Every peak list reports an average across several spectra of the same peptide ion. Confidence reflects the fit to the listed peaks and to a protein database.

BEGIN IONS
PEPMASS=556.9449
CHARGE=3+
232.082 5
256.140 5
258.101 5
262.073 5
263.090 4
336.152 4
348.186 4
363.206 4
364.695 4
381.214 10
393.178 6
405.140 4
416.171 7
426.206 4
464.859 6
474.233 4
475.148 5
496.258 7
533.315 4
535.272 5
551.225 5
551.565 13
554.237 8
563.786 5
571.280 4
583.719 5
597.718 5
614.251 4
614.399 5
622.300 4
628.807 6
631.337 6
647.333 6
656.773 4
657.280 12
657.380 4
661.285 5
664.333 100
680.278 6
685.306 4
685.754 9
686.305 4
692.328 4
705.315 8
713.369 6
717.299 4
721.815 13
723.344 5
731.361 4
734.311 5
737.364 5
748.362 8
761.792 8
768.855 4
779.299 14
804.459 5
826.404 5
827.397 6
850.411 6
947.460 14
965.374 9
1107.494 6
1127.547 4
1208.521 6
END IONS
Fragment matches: 664.333 -> y6 | 947.460 -> y8 | 721.815 -> y12++ | 381.214 -> y3 | 554.237 -> y9++ | 496.258 -> y4 | 850.411 -> y7 | 1107.494 -> y9 | 1208.521 -> y10 | 686.305 -> y11++ | 363.206 -> y3-H2O | 348.186 -> internal LAY | 336.152 -> internal AYT | 474.233 -> y8++
Match: ILAYTC(+57.02)PWPADHPK [99%]
Matched intensity: 40%
Bonds covered: 9 of 13
Order taken from the database: P9-A10, H12-K14

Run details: Sample: Zea mays. Precursor fragmentation: CID.